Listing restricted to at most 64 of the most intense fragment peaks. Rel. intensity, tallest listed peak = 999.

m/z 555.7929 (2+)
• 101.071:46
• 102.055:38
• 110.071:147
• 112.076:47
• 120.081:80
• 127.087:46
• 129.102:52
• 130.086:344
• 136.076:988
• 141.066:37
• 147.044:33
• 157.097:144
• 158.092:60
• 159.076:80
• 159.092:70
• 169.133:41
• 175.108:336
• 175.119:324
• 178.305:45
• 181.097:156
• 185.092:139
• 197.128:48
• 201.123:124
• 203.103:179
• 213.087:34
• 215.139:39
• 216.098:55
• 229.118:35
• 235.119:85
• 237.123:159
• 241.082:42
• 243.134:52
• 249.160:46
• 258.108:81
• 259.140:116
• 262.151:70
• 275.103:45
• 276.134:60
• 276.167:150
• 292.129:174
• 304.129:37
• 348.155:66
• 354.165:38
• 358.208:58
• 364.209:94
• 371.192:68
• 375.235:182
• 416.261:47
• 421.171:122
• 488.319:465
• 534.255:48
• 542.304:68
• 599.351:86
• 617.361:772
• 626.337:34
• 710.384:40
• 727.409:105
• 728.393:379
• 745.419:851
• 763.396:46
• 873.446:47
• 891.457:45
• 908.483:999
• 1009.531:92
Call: TTYQELVTR
P(correct): 99%
Modifications: none
Calculated mass: 1109.5717 Da
Precursor mass error: -0.4 ppm
Share of listed intensity explained: 76%
Bond coverage: 8 of 8
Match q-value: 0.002
Observed mass: 1109.571 Da
Cleavage: one end was not made by the enzyme
Stretches of unproven order: none
Explained peaks: 175.12 (y1), 276.17 (y2), 375.24 (y3), 488.32 (y4), 617.36 (y5), 745.42 (y6), 908.48 (y7), 1009.53 (y8), 203.10 (b2), 158.09 (y1-NH3), 259.14 (y2-NH3), 358.21 (y3-NH3), 599.35 (y5-H2O), 727.41 (y6-H2O), 728.39 (y6-NH3), 364.21 (y6-H2O^2), 891.46 (y7-NH3), 185.09 (b2-H2O), 348.16 (b3-H2O), 175.11 (a2), 201.12 (int. VT), 215.14 (int. EL-CO), 243.13 (int. EL), 258.11 (int. QE), 292.13 (int. YQ), 371.19 (int. QEL), 421.17 (int. YQE), 534.26 (int. YQEL), 101.07 (immonium Q), 102.06 (immonium E), 136.08 (immonium Y)

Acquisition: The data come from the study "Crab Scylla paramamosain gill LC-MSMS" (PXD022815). This one is from Scylla paramamosain. Peptides were generated by digestion with trypsin. Note that the data were acquired on Orbitrap Fusion Lumos with HCD fragmentation.